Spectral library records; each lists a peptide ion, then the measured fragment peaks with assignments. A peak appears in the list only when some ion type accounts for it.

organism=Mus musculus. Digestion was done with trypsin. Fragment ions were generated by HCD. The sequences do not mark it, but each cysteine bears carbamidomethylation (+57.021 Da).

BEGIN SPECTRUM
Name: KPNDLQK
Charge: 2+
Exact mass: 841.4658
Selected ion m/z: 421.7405
129.102 = 100 y(1)-H2O
327.130 = 87 int PND
714.379 = 63 y(6)
617.325 = 35 y(5)
440.213 = 31 int PNDL
147.112 = 27 y(1)
130.086 = 23 y(1)-NH3
258.144 = 23 y(2)-NH3
568.298 = 21 b(5)
697.358 = 21 y(6)-NH3
455.229 = 21 b(4)
388.257 = 13 y(3)
679.341 = 13 b(6)-NH3
438.198 = 12 b(4)-NH3
END SPECTRUM
Conf.: secure

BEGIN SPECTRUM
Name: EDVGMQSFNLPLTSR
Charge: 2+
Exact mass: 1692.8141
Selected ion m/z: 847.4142
573.338 = 100 y(5)
1034.570 = 95 y(9)
1162.622 = 66 y(10)
947.533 = 43 y(8)
800.465 = 37 y(7)
1350.686 = 36 y(12)
245.075 = 29 b(2)
686.421 = 28 y(6)
383.155 = 20 b(4)-H2O
1293.658 = 19 y(11)
326.136 = 18 b(3)-H2O
227.067 = 18 b(2)-H2O
120.080 = 17 immonium F
END SPECTRUM
Conf.: secure

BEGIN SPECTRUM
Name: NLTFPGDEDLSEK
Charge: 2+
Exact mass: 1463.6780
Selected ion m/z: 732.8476
989.444 = 100 y(9)
311.171 = 43 b(3)-H2O
200.140 = 36 a(2)
1136.526 = 26 y(10)
228.135 = 23 b(2)
1237.559 = 20 y(11)
495.228 = 16 y(9)++
720.339 = 14 y(6)
835.362 = 12 y(7)
892.394 = 12 y(8)
120.080 = 11 immonium F
129.102 = 7 y(1)-H2O
END SPECTRUM
Conf.: secure